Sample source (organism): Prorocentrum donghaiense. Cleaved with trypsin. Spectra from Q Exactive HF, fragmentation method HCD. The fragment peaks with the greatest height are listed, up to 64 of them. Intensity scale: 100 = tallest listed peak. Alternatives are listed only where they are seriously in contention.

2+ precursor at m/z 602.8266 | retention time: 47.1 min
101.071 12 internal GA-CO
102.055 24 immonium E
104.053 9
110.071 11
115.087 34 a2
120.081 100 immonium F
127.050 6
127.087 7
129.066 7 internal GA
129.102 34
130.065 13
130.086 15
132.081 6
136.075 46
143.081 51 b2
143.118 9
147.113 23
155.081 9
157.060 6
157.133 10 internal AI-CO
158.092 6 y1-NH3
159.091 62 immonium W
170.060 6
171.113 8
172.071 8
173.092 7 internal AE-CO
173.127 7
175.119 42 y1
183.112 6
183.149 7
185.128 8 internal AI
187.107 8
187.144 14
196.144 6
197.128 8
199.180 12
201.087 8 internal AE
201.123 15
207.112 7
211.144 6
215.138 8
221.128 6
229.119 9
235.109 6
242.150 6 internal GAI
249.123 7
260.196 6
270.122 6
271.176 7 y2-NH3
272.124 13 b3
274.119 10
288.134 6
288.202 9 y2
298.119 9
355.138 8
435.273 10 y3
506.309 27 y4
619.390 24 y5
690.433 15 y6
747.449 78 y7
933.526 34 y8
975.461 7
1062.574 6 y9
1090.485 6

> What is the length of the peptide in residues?
A total of 11 residues.

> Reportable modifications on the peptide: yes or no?
No, there is none to report.

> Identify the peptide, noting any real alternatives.
AAEWGAIAFIR
P(correct): 99%
Alternatives: none

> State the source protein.
PPPDE domain-containing protein (PCOR1329_LOCUS23990, A0ABN9S130, Prorocentrum cordatum), residues 582 to 592.

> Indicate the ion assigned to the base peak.
For m/z 120.081, the assignment is immonium F: the immonium ion of phenylalanine.

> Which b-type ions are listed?
b2 and b3.

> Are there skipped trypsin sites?
No.